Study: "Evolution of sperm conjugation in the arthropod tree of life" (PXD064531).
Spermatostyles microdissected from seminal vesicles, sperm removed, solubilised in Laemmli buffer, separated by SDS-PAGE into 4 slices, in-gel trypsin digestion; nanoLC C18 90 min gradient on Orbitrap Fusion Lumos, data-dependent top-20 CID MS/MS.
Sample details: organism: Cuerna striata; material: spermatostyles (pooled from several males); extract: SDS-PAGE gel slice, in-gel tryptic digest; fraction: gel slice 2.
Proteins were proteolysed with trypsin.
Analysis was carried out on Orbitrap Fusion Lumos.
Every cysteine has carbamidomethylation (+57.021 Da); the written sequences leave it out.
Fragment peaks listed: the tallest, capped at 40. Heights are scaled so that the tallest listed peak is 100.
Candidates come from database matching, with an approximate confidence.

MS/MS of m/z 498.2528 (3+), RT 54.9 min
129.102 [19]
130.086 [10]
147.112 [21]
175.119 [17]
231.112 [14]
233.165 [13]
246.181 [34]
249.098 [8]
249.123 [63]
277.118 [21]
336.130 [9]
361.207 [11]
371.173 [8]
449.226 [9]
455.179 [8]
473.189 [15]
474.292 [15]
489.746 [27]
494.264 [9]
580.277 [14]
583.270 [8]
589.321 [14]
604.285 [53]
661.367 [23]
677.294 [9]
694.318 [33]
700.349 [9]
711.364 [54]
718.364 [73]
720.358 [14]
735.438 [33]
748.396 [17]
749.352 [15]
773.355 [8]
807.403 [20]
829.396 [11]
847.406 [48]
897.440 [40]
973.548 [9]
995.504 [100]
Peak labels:
y1	147.11
y5	580.28
y6	694.32
y7	807.40
y1-H2O	129.10
y1-NH3	130.09
y6-NH3	677.29
Ranking:
1. SGQNSLVINSMQSK 90%
Mods: none
Elemental formula: C60H105N19O23S
Bond coverage: 4 of 13
Protein: Hemocyanin C-terminal domain-containing protein (g.21748, A0A1B6F5E8)
Position in protein: 133-146
Neutral mass: 1491.737 Da
Probably co-isolated: FEEDLDVK/2 at m/z 497.74, with y2 246.18, b2 277.12, y3 361.21, y4 474.29, y5 589.32, y6 718.36, y7 847.41